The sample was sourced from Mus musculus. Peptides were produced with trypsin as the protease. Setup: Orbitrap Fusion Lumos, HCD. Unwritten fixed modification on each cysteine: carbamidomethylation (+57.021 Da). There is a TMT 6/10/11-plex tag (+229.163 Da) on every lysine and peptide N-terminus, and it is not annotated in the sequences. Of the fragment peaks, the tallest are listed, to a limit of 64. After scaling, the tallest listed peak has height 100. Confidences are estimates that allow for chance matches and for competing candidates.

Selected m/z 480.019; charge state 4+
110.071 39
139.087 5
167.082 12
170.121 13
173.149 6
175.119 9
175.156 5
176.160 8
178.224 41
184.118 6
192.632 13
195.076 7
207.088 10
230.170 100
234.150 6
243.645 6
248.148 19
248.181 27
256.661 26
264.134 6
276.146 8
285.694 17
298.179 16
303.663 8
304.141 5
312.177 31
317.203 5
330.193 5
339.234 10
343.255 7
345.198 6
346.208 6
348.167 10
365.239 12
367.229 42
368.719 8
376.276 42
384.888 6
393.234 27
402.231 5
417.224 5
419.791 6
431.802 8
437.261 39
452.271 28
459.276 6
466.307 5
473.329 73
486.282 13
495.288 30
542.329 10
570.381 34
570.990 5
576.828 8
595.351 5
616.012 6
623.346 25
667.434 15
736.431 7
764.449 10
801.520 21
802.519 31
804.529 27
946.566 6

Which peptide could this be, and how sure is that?
  HQQIPLHS(+79.97)PPPK - 99%

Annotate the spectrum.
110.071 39 immonium H
139.087 5 unassigned
167.082 12 unassigned
170.121 13 unassigned
173.149 6 unassigned
175.119 9 unassigned
175.156 5 unassigned
176.160 8 unassigned
178.224 41 unassigned
184.118 6 b1(2+)
192.632 13 unassigned
195.076 7 unassigned
207.088 10 unassigned
230.170 100 whole tag
234.150 6 unassigned
243.645 6 unassigned
248.148 19 b2(2+)
248.181 27 unassigned
256.661 26 unassigned
264.134 6 unassigned
276.146 8 unassigned
285.694 17 y3(2+)
298.179 16 unassigned
303.663 8 b3-17(2+)
304.141 5 unassigned
312.177 31 b3(2+)
317.203 5 unassigned
330.193 5 unassigned
339.234 10 a1
343.255 7 unassigned
345.198 6 unassigned
346.208 6 unassigned
348.167 10 unassigned
365.239 12 unassigned
367.229 42 b1
368.719 8 b4(2+)
376.276 42 y1
384.888 6 unassigned
393.234 27 unassigned
402.231 5 unassigned
417.224 5 unassigned
419.791 6 unassigned
431.802 8 unassigned
437.261 39 y6-98(2+)
452.271 28 unassigned
459.276 6 unassigned
466.307 5 unassigned
473.329 73 y2
486.282 13 unassigned
495.288 30 b2
542.329 10 y8-98(2+)
570.381 34 y3
570.990 5 unassigned
576.828 8 b8-98(2+)
595.351 5 a3
616.012 6 unassigned
623.346 25 b3
667.434 15 y4
736.431 7 b4
764.449 10 unassigned
801.520 21 unassigned
802.519 31 unassigned
804.529 27 unassigned
946.566 6 b6